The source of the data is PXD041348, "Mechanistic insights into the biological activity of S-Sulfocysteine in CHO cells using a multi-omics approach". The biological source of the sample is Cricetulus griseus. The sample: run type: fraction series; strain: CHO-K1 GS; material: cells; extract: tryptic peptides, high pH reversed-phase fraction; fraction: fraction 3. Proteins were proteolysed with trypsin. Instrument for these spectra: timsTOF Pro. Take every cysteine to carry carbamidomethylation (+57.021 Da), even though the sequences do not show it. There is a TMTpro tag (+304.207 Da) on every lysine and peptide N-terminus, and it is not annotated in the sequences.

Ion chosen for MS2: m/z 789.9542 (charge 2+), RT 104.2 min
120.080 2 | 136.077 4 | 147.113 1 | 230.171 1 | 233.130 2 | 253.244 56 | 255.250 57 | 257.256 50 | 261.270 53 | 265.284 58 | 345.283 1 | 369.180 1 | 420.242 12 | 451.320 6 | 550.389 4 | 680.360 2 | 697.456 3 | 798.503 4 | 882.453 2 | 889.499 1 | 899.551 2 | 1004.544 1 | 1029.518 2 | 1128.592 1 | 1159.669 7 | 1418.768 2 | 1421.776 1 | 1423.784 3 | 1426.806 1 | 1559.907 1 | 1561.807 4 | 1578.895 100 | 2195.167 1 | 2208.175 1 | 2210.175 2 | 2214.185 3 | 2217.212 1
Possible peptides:
  DPYTTFVK - 0.90
Monoisotopic mass: 1577.8950 Da | Mass error: -0.8 ppm | Explained intensity: 33% | Protein: Cofilin 1, non-muscle (Cfl1, A0A8C2MXJ7) | Protein's organism: Cricetulus griseus | Cleavage: one end was not made by the enzyme
Annotated peaks:
y1+ +K 451.320
y2+ +V 550.389
y3+ +F 697.456
y4+ +T 798.503
y5+ +T 899.551
y7+ +PY 1159.669
b1+ +D 420.242
b3+ +PY 680.360
b5+ +TT 882.453
b6+ +F 1029.518
b7+ +V 1128.592
prec+ 1578.895
immonium F 120.080
immonium Y 136.077